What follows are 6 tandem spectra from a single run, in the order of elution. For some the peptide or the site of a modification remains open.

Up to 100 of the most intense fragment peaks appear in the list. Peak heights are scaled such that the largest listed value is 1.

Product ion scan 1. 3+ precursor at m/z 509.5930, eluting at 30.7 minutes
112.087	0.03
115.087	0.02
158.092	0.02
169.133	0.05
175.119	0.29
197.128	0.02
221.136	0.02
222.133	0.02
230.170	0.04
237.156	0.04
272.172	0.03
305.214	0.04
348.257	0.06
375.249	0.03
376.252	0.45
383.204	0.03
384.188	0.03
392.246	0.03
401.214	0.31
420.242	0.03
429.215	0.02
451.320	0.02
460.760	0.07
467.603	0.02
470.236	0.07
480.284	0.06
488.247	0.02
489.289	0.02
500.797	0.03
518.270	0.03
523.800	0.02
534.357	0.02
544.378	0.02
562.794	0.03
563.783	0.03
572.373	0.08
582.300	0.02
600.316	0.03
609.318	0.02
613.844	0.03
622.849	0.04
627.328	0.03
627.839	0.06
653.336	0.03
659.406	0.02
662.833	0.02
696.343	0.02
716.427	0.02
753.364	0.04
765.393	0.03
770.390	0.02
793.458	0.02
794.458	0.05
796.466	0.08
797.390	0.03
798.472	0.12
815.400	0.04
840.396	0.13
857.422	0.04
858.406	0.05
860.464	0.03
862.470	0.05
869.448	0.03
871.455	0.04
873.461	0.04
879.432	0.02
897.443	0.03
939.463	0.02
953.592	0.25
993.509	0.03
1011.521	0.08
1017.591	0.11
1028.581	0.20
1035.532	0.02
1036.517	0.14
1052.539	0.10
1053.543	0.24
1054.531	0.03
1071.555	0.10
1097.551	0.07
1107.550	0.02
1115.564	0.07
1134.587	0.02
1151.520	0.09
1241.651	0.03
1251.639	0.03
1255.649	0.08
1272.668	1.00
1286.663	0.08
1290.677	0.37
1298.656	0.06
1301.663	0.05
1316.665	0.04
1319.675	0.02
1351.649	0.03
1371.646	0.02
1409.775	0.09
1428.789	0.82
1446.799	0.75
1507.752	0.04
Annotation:
* 175.119 = y1 +R
* 401.214 = y3 +PE
* 1151.520 = y10
* 376.252 = b1 +(+304.21)-A
* 572.373 = b3 +PV
* 659.406 = b4 +S
* 716.427 = b5 +G
* 480.284 = b7^2+ +SR
* 563.783 = b8^2+ +S(+79.97)
* 158.092 = y1-17
* 383.204 = y3-18
* 384.188 = y3-17
* 470.236 = y4-98
* 770.390 = y7-98
* 857.422 = y8-98
* 429.215 = y8-98^2+
* 1053.543 = y10-98
* 1028.581 = b8-98
* 627.839 = b10-98^2+
* 348.257 = a1
* 544.378 = a3
* 112.087 = immonium R-17
* 305.214 = tag ion
Proposed sequence: (+304.21)-APVSGSRS(+79.97)PER (confidence 85%); or (+304.21)-APVSGS(+79.97)RSPER (confidence 15%)
Elemental formula: C54[13C]7H105N18[15N]2O23P; Precursor error: -0.2 ppm

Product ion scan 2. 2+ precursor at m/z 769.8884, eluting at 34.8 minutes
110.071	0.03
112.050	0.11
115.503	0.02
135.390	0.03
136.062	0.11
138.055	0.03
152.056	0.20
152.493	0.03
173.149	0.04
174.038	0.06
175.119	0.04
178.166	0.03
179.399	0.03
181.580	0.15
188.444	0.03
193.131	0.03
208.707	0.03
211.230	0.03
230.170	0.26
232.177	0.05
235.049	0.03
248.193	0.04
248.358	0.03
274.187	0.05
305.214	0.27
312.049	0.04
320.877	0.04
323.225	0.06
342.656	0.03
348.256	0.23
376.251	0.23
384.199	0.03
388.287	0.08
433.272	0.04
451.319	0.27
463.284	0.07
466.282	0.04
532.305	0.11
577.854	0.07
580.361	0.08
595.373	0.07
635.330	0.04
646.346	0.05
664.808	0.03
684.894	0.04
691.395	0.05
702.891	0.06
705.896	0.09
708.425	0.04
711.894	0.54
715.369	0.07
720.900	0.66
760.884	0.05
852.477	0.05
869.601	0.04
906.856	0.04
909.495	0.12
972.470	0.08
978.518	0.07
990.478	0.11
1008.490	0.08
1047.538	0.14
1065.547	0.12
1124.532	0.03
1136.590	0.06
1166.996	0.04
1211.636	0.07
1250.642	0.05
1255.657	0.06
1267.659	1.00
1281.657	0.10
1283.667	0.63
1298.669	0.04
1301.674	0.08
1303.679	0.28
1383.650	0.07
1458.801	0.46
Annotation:
* 451.319 = y1 +K(+304.21)
* 580.361 = y2 +E
* 708.425 = y3 +Q
* 852.477 = y5 +GS
* 909.495 = y6 +G
* 376.251 = b1 +(+304.21)-A
* 463.284 = b2 +S
* 691.395 = y3-17
* 978.518 = y7-98
* 1065.547 = y8-98
* 532.305 = b3-98
* 646.346 = b5-98
* 990.478 = b8-98
* 348.256 = a1
* 720.900 = p-98^2+
* 760.884 = p-18^2+
* 305.214 = tag ion
Proposed sequence: (+304.21)-ASS(+79.97)GGSQEK(+304.21) (confidence 99%)
Elemental formula: C48[13C]14H106N13[15N]4O25P; Precursor error: -0.8 ppm

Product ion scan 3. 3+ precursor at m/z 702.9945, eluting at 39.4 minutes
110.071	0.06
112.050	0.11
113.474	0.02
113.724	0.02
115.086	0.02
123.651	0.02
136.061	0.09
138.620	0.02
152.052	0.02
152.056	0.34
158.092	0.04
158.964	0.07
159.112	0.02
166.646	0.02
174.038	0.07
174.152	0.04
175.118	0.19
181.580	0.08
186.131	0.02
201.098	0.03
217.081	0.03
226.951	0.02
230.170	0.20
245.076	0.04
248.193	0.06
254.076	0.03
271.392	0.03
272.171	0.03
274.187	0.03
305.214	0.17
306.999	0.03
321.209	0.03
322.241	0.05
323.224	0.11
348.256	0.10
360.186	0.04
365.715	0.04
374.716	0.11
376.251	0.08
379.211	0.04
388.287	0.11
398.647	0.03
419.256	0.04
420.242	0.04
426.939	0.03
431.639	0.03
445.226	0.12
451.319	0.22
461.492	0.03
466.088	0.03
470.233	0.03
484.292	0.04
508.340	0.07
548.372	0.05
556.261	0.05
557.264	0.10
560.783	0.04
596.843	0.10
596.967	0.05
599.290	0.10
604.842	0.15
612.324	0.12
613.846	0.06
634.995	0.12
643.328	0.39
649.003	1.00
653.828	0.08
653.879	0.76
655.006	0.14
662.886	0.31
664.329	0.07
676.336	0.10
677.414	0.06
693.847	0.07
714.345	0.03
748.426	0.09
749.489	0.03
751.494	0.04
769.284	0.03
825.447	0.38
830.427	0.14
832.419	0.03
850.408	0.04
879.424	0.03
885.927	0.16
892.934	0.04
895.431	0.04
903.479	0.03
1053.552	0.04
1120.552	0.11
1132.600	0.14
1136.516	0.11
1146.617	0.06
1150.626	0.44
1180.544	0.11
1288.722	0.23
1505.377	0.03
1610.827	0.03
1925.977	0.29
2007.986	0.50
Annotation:
* 175.118 = y1 +R
* 832.419 = y6
* 445.226 = y7^2+ +G
* 376.251 = b1 +(+304.21)-A
* 748.426 = b4 +RTD
* 374.716 = b4^2+
* 158.092 = y1-17
* 612.324 = y5-64
* 825.447 = y7-64
* 365.715 = b4-18^2+
* 1120.552 = b8-98
* 560.783 = b8-98^2+
* 348.256 = a1
* 305.214 = tag ion
Proposed sequence: (+304.21)-ARTDS(+79.97)TSDGRPAWM(+15.99)R (confidence 65%); or (+304.21)-ARTDSTS(+79.97)DGRPAWM(+15.99)R (confidence 20%); or (+304.21)-ARTDST(+79.97)SDGRPAWM(+15.99)R (confidence 5%)

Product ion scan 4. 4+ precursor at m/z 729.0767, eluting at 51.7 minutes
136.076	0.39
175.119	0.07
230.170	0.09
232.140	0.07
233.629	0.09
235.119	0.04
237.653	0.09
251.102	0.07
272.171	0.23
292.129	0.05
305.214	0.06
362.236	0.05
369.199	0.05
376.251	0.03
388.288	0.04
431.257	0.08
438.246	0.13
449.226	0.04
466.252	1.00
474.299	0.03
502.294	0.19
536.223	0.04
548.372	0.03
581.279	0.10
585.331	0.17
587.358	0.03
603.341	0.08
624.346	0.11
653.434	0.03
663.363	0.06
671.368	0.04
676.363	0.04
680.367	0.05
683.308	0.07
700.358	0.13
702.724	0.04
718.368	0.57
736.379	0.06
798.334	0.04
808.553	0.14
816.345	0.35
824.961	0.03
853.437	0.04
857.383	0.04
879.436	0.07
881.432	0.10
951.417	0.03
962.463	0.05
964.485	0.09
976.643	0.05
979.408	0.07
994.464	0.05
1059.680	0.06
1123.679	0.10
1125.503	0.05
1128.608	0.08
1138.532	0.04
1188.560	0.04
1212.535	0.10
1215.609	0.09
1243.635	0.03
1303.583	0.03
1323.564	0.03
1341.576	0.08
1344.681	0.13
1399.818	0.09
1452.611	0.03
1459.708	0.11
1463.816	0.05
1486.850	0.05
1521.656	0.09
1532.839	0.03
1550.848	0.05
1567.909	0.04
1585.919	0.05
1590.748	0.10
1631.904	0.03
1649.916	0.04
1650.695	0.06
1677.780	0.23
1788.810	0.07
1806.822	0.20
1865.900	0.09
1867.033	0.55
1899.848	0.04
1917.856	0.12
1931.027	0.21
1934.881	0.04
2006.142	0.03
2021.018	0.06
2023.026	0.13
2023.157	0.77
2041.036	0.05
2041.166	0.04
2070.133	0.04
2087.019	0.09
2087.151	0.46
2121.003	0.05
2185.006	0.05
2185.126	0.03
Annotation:
* 175.119 = y1 +R
* 232.140 = y2 +G
* 369.199 = y3 +H
* 466.252 = y4 +P
* 233.629 = y4^2+
* 581.279 = y5 +D
* 1128.608 = y7 +K(+304.21)D
* 1243.635 = y8 +D
* 1344.681 = y9 +T
* 1459.708 = y10 +D
* 1590.748 = y11 +M
* 1677.780 = y12 +S
* 1806.822 = y13 +E
* 1934.881 = y14 +Q
* 362.236 = b1 +(+304.21)-G
* 816.345 = b5
* 979.408 = b6 +Y
* 1341.576 = b18^2+
* 449.226 = y4-17
* 1788.810 = y13-18
* 1917.856 = y14-17
* 431.257 = b2-98
* 502.294 = b3-98
* 603.341 = b4-98
* 683.308 = b4-18
* 718.368 = b5-98
* 798.334 = b5-18
* 881.432 = b6-98
* 1138.532 = b8-98
* 951.417 = a6
* 235.119 = int PH
* 292.129 = int YQ
* 663.363 = int DK(+304.21)D
* 136.076 = immonium Y
* 305.214 = tag ion
Proposed sequence: (+304.21)-GS(+79.97)ATDYQESMDTDK(+304.21)DDPHGR (confidence 99%)
Elemental formula: C104[13C]14H184N29[15N]4O48PS; Precursor error: -0.1 ppm

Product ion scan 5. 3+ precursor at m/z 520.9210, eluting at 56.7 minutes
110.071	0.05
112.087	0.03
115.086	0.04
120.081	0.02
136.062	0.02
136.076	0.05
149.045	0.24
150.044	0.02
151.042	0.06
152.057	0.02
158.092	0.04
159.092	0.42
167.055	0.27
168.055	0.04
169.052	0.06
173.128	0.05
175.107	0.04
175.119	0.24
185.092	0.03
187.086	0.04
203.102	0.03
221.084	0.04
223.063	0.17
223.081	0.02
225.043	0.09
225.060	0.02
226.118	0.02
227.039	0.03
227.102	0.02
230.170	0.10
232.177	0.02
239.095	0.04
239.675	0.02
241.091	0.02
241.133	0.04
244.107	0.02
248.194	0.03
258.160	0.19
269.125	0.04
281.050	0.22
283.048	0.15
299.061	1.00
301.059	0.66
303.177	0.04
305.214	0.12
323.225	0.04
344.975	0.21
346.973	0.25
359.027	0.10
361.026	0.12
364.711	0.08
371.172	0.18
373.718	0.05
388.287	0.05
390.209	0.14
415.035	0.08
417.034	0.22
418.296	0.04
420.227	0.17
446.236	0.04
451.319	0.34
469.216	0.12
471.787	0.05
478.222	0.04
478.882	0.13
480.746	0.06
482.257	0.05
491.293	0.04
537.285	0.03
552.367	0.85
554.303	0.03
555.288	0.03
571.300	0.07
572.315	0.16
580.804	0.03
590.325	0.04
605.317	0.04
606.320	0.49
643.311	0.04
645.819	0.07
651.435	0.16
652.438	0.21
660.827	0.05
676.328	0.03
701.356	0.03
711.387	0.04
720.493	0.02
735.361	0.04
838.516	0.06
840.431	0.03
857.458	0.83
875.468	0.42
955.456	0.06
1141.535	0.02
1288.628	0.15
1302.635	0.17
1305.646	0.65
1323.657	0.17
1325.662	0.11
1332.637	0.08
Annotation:
* 175.119 = y1 +R
* 303.177 = y2 +Q
* 390.209 = y3 +S
* 478.222 = y7^2+
* 491.293 = b1 +(+304.21)-W
* 606.320 = b2 +D
* 735.361 = b3 +E
* 446.236 = b4^2+ +R
* 158.092 = y1-17
* 572.315 = y5-98
* 364.711 = y6-98^2+
* 857.458 = y7-98
* 469.216 = y7-18^2+
* 480.746 = b5-98^2+
* 537.285 = b6-98^2+
* 580.804 = b7-98^2+
* 112.087 = immonium R-17
* 159.092 = immonium W
* 305.214 = tag ion
Proposed sequence: (+304.21)-WDERS(+79.97)LSQR (confidence 99%)
Elemental formula: C57[13C]7H103N18[15N]2O23P; Precursor error: -0.4 ppm

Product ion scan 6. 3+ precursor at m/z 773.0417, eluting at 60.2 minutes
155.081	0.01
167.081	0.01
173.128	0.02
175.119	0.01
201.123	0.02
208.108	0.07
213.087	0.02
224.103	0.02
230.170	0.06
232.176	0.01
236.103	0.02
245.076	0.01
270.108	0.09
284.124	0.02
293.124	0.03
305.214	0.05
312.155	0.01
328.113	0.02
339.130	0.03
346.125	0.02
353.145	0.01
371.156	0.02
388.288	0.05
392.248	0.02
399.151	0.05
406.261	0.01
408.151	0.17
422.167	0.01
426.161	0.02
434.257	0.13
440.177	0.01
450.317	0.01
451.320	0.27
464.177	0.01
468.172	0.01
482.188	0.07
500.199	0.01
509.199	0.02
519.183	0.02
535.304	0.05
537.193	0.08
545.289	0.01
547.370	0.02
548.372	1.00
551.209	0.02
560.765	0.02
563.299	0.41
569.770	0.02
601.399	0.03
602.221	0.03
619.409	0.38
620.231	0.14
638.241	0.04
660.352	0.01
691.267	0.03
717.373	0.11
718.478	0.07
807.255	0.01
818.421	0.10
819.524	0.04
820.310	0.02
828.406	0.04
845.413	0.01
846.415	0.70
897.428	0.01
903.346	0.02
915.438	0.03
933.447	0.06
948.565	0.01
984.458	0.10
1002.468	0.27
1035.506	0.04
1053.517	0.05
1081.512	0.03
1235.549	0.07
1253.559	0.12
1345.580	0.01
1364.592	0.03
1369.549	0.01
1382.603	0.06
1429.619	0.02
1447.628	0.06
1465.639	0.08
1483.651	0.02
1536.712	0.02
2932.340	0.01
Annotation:
* 451.320 = y1 +K(+304.21)
* 548.372 = y2 +P
* 619.409 = y3 +A
* 718.478 = y4 +V
* 819.524 = y5 +T
* 948.565 = y6 +E
* 434.257 = b1 +(+304.21)-E
* 563.299 = b2 +E
* 660.352 = b3 +P
* 717.373 = b4 +G
* 846.415 = b5 +E
* 933.447 = b6 +S
* 1369.549 = b10
* 601.399 = y3-18
* 545.289 = b2-18
* 828.406 = b5-18
* 915.438 = b6-18
* 1002.468 = b7-98
* 406.261 = a1
* 535.304 = a2
* 818.421 = a5
* 155.081 = int PG
* 173.128 = int TV-28
* 201.123 = int TV
* 245.076 = int DE
* 270.108 = int PGD
* 284.124 = int EPG
* 328.113 = int DET-18
* 346.125 = int DET
* 371.156 = int PGES
* 399.151 = int PGDE
* 500.199 = int PGDET
* 305.214 = tag ion
Proposed sequence: (+304.21)-EEPGESS(+79.97)PGDETVAPK(+304.21) (confidence 99%)
Elemental formula: C83[13C]14H156N19[15N]4O39P; Precursor error: +0.6 ppm

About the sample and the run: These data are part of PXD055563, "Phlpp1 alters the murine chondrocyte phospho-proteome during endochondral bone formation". Sample organism: Mus musculus. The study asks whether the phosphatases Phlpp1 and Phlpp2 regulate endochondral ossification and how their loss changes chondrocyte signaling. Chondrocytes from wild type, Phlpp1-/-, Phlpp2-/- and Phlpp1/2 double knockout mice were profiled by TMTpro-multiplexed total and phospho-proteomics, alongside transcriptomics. Sample details: material: chondrocytes; extract: phosphopeptide enriched (Fe-NTA); fraction: 04. The digesting enzyme was trypsin. The peptides were measured on Orbitrap Fusion Lumos.